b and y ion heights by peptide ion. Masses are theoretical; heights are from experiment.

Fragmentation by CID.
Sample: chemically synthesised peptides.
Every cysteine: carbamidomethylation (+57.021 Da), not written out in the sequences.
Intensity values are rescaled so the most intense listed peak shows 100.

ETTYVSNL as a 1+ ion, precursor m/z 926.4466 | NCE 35
332.145	3	b3
333.177	3	y3
432.245	28	y4
495.209	17	b4
594.277	100	b5
595.309	25	y5
681.309	20	b6
696.356	23	y6
795.352	40	b7

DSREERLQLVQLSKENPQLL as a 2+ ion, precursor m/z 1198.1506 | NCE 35
470.297	1	y4
488.210	2	b4
584.340	1	y5
617.253	3	b5
841.478	6	y7
906.484	9	b15(2+)
928.510	2	y8
954.549	4	y16(2+)
963.506	8	b16(2+)
1012.032	2	b17(2+)
1019.071	1	y17(2+)
1041.594	2	y9
1076.061	6	b18(2+)
1097.121	6	y18(2+)
1132.603	21	b19(2+)
1140.637	100	y19(2+)
1169.652	3	y10
1354.707	1	b11
1622.948	2	y14
1779.049	6	y15
1908.091	3	y16

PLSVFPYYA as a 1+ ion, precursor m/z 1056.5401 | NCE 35
397.245	6	b4
416.182	3	y3
513.234	100	y4
544.313	43	b5
641.366	3	b6
660.303	64	y5
804.429	27	b7
846.403	3	y7
959.487	2	y8
967.492	75	b8

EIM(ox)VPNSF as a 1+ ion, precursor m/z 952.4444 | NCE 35
390.169	4	b3
464.214	100	y4
489.238	13	b4
563.282	10	y5
586.291	2	b5
700.333	3	b6
710.318	16	y6
787.365	22	b7

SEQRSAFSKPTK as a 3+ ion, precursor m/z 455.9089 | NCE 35
147.113	6	y1
217.082	26	b2
237.158	3	y4(2+)
248.160	5	y2
251.124	4	b4(2+)
280.674	10	y5(2+)
294.640	2	b5(2+)
330.159	13	b6(2+)
345.140	36	b3
354.208	31	y6(2+)
389.727	43	y7(2+)
403.693	6	b7(2+)
433.243	4	y8(2+)
447.209	36	b8(2+)
473.308	10	y4
501.242	14	b4
511.257	16	b9(2+)
559.783	9	b10(2+)
560.340	55	y5
575.322	100	y10(2+)
588.274	12	b5
610.307	27	b11(2+)
639.844	19	y11(2+)
659.311	39	b6
707.409	39	y6
778.446	4	y7
806.379	17	b7
865.478	2	y8
893.411	9	b8
1021.506	2	b9

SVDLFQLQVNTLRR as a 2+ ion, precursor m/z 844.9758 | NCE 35
302.135	3	b3
415.219	1	b4
500.307	1	y8(2+)
564.336	1	y9(2+)
637.870	4	y10(2+)
694.412	100	y11(2+)
751.926	4	y12(2+)
758.463	2	y6
801.460	2	y13(2+)
803.430	2	b7
886.522	1	y7
999.606	1	y8
1514.833	7	b13

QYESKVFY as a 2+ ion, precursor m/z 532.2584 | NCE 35
182.081	94	y1
292.129	15	b2
329.150	100	y2
386.697	11	y6(2+)
421.172	9	b3
428.218	30	y3
441.721	17	b7(2+)
468.229	6	y7(2+)
508.204	4	b4
556.313	34	y4
636.299	4	b5
643.345	77	y5
735.367	15	b6
772.388	47	y6
882.436	30	b7
935.451	2	y7

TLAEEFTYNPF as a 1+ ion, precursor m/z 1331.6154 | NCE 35
544.261	4	b5
641.293	5	y5
691.330	10	b6
788.361	9	y6
792.377	11	b7
917.404	4	y7
955.441	33	b8
1046.447	2	y8
1069.484	100	b9
1117.484	2	y9
1166.536	12	b10

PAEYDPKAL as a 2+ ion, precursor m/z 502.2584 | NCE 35
169.097	4	b2
203.139	3	y2
298.140	7	b3
401.193	3	b7(2+)
418.213	2	y7(2+)
428.287	100	y4
436.711	11	b8(2+)
461.203	4	b4
543.314	2	y5
576.230	72	b5
706.377	6	y6
801.378	6	b7
835.420	8	y7
906.457	3	y8

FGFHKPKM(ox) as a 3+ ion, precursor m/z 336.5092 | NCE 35
166.053	3	y1
196.104	1	y3(2+)
205.097	6	b2
245.116	2	b4(2+)
260.152	5	y4(2+)
309.163	19	b5(2+)
328.681	9	y5(2+)
391.201	22	y3
402.215	19	y6(2+)
421.737	8	b7(2+)
430.726	100	y7(2+)
489.224	2	b4
519.296	2	y4

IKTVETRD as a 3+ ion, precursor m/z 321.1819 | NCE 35
134.045	1	y1
196.100	2	y3(2+)
221.655	2	b4(2+)
242.186	2	b2
260.622	2	y4(2+)
286.176	12	b5(2+)
290.146	3	y2
343.234	1	b3
360.680	3	y6(2+)
391.194	36	y3
414.751	3	b7(2+)
424.727	100	y7(2+)
442.302	3	b4
520.236	14	y4

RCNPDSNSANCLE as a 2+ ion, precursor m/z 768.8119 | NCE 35
261.145	3	y2
421.175	8	y3
431.182	10	b3
528.235	1	b4
535.218	9	y4
558.728	5	b10(2+)
606.255	4	y5
638.743	50	b11(2+)
643.262	11	b5
693.287	8	y6
695.285	100	b12(2+)
730.294	8	b6
807.330	5	y7
844.337	14	b7
894.362	7	y8
931.369	8	b8
1002.406	24	b9
1106.442	13	y10
1116.449	17	b10
1220.485	1	y11
1276.479	7	b11

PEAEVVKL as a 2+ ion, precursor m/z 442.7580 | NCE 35
132.102	4	y1
227.103	48	b2
260.197	41	y2
294.192	2	y5(2+)
298.140	23	b3
359.265	13	y3
377.211	17	b7(2+)
427.182	25	b4
458.334	14	y4
526.251	43	b5
587.376	14	y5
625.319	100	b6
658.413	97	y6
753.414	20	b7
787.456	22	y7